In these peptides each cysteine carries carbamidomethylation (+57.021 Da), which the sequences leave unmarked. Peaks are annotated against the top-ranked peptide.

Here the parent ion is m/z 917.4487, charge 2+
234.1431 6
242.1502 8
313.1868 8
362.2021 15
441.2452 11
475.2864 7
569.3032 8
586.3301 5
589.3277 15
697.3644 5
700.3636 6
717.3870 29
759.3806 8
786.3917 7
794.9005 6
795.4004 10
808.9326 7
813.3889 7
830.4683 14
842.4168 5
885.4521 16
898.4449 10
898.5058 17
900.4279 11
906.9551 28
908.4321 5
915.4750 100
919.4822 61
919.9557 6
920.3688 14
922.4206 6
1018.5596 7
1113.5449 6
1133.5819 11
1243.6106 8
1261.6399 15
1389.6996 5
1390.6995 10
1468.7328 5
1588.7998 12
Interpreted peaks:
1113.5449 → y10-H2O
885.4521 → precursor-CH4SO^2
908.4321 → precursor-H2O^2
Proposed sequence: NM(ox)VDVKPVITEESNDK
Assignment confidence: uncertain
Measured neutral mass: 1832.883 Da

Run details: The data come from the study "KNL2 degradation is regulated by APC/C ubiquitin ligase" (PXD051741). Sample source (organism): Arabidopsis thaliana. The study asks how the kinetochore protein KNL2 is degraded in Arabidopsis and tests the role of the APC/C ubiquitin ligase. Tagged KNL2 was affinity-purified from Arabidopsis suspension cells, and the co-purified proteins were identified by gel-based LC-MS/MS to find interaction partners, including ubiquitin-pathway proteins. The sample: extract: IgG bead affinity purification, in-gel tryptic digest. Digestion was done with trypsin. MS used: maXis.